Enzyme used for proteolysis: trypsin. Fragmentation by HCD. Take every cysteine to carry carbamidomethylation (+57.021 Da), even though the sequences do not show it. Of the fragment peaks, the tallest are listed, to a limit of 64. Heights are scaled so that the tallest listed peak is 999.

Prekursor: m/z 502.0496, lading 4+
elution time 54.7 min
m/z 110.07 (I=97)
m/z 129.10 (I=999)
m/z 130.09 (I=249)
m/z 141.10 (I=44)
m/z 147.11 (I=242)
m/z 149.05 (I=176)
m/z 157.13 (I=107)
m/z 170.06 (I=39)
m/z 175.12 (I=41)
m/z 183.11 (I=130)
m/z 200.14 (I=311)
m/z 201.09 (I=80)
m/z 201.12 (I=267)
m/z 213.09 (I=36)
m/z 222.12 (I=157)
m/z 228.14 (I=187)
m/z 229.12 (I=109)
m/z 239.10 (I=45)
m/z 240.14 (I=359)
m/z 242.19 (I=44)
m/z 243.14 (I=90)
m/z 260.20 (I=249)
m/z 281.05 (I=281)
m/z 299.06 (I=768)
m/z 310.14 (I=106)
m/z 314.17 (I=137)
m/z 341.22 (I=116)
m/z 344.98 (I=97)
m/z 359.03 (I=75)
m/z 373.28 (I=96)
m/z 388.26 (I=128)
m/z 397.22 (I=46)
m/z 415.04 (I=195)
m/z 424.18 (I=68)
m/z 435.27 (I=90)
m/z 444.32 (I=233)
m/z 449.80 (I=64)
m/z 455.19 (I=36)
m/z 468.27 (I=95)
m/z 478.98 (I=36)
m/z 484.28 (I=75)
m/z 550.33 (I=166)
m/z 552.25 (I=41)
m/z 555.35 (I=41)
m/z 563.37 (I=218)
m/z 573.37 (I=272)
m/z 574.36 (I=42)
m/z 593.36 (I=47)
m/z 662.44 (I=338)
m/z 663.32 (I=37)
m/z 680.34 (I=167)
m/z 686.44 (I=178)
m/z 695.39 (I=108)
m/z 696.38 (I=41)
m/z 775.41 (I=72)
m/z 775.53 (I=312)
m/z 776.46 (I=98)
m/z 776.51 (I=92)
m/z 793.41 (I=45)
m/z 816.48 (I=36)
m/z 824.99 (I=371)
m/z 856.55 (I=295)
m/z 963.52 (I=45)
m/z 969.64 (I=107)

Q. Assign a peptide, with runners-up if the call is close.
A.
1) VEKPPDNQKLGLLEALLK 99%

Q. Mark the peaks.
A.
* 129.10 = y1-H2O
* 130.09 = y1-NH3
* 147.11 = y1
* 201.12 = a2
* 229.12 = b2
* 242.19 = y2-H2O
* 260.20 = y2
* 310.14 = int. PPD
* 314.17 = int. LEA
* 373.28 = y3
* 424.18 = int. PPDN
* 444.32 = y4
* 455.19 = int. PDNQ
* 550.33 = y15(3+)
* 555.35 = y5-H2O
* 573.37 = y5
* 680.34 = int. PPDNQK
* 686.44 = y6
* 776.46 = y14(2+)
* 816.48 = y15-NH3(2+)
* 824.99 = y15(2+)
* 856.55 = y8
* 969.64 = y9

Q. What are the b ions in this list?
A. b2.

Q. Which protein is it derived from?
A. THO complex subunit 2 (THOC2, Q8NI27), residues 337 to 354.

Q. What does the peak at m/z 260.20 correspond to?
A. The m/z 260.20 peak is y2, meaning the last 2 residues (LK), charge 1+.